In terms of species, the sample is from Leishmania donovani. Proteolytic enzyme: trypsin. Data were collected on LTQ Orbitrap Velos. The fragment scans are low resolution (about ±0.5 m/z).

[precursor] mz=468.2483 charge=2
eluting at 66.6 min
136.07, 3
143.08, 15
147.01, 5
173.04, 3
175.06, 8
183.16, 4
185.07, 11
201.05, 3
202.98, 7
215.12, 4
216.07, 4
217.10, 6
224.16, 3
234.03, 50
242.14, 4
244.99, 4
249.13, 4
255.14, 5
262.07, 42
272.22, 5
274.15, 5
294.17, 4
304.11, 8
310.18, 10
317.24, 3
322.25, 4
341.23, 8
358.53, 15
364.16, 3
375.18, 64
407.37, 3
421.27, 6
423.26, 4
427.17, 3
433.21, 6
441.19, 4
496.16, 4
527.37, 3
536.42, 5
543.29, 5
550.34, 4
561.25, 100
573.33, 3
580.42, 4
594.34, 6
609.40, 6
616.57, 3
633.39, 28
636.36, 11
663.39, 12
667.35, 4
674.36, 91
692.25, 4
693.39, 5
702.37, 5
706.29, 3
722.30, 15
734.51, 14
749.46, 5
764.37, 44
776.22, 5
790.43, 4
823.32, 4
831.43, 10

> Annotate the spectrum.
147.01 -> y1 +K; 561.25 -> y5; 674.36 -> y6 +L; 262.07 -> b2 +NF; 375.18 -> b3 +L; 573.33 -> b5 +PT; 702.37 -> b6 +E; 217.10 -> y2-17; 543.29 -> y5-18; 244.99 -> b2-17; 234.03 -> y2 or a2

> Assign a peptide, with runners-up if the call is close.
NFLPTESK
Probability correct: 98%

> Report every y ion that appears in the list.
y1, y5 and y6.